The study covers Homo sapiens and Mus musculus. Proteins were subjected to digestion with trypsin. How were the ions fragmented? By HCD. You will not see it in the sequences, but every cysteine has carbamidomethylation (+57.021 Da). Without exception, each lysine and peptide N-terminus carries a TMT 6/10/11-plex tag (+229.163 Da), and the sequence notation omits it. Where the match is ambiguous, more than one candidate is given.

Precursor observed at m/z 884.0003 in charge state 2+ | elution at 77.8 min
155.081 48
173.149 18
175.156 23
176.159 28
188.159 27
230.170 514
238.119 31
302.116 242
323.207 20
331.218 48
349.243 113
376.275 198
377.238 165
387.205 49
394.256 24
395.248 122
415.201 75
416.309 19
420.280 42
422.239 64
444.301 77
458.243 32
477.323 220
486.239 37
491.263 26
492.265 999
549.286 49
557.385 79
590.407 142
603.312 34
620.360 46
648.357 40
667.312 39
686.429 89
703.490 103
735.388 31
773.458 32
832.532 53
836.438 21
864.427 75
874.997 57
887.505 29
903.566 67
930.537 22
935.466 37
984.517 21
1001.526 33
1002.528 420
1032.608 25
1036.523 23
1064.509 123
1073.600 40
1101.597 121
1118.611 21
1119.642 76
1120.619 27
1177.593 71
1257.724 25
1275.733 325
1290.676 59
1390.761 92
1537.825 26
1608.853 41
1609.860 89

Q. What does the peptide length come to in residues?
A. Length: 12 residues.

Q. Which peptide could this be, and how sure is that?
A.
#1 FN(deam)GVSEAELLTK (confident)

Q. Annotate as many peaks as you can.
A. 230.170 intact tag, 349.243 a1, 376.275 y1, 377.238 b1, 477.323 y2, 492.265 b2, 549.286 b3, 590.407 y3, 620.360 a4, 648.357 b4, 703.490 y4, 735.388 b5, 832.532 y5, 836.438 a6, 864.427 b6, 874.997 precursor-H2O^2, 903.566 y6, 935.466 b7, 1032.608 y7, 1064.509 b8, 1119.642 y8, 1177.593 b9, 1257.724 y10-H2O, 1275.733 y10, 1290.676 b10, 1390.761 y11

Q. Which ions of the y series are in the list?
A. y1, y2, y3, y4, y5, y6, y7, y8, y10 and y11.

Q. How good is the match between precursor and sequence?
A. With a calculated m/z of 884.0007, the error comes to -0.4 ppm.

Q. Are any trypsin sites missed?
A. None.